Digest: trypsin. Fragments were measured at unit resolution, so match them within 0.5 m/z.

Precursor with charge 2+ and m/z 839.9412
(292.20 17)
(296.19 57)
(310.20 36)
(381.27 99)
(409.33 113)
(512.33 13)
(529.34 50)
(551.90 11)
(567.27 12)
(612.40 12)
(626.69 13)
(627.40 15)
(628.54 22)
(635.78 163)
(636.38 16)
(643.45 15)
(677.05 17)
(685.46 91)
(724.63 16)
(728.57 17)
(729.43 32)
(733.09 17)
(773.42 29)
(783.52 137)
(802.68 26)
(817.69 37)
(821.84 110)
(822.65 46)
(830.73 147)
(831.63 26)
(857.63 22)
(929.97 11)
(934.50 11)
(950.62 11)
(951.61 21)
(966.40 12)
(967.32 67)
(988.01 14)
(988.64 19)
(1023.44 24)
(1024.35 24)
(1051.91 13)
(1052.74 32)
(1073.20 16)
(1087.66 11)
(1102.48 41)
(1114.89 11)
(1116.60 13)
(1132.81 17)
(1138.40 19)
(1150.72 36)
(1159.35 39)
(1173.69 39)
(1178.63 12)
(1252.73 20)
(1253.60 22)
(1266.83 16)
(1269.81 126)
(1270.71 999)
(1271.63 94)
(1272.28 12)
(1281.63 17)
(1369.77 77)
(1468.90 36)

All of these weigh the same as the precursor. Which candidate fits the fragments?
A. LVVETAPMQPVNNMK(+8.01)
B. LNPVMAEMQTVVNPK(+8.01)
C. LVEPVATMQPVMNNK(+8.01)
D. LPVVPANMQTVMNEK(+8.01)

Selected: D, LPVVPANMQTVMNEK(+8.01). b and y ions that find a matching peak: 1 for A, 3 for B, 1 for C and 21 for D.

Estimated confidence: very high
Annotated peaks:
529.34  y4
628.54  y5
729.43  y6
857.63  y7
1102.48  y9
1173.69  y10
1270.71  y11
635.78  y11++
1369.77  y12
685.46  y12++
1468.90  y13
783.52  y14++
310.20  b3
409.33  b4
950.62  b9
1150.72  b11
381.27  y3-NH3
1253.60  y11-NH3
830.73  prec-H2O++
1271.63  y11 M+1